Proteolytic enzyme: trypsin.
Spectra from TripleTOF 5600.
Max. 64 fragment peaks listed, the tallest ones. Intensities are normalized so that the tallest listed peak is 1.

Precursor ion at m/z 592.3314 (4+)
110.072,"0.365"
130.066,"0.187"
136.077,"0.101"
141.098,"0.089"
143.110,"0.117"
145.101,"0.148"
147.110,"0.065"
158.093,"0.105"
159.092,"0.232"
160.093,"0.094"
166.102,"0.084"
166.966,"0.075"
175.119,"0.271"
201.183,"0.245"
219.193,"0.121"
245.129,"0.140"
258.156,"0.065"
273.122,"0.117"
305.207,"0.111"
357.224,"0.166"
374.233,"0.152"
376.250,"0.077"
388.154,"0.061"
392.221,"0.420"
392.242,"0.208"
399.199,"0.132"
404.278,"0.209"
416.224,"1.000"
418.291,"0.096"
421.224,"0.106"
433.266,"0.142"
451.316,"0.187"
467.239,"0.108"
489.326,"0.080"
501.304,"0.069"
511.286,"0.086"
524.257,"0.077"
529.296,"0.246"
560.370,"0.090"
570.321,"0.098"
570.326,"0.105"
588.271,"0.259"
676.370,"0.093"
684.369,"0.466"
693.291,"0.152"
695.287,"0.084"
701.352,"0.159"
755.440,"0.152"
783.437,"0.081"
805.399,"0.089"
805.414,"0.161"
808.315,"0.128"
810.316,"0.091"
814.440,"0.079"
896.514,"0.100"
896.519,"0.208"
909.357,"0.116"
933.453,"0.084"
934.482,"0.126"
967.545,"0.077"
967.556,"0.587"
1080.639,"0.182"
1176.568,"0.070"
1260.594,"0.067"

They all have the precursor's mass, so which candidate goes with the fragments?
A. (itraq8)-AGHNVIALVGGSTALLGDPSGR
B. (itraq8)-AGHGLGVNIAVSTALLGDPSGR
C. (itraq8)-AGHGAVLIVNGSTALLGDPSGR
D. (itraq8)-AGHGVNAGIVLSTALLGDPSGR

A
b and y ions matched to peaks: 15 for A, 11 for B, 10 for C and 10 for D.

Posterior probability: 0.99
Interpreted peaks:
m/z 110.07: imm(H)
m/z 158.09: y1-NH3
m/z 160.09: y3++
m/z 175.12: y1
m/z 376.25: b1
m/z 392.22: b5++
m/z 399.20: y4-NH3
m/z 416.22: y4
m/z 433.27: b2
m/z 570.33: b3
m/z 588.27: y6
m/z 684.37: b4
m/z 701.35: y7
m/z 755.44: a5
m/z 783.44: b5
m/z 814.44: y8
m/z 896.52: b6
m/z 967.55: b18-NH3++
m/z 967.56: b7
m/z 1080.64: b8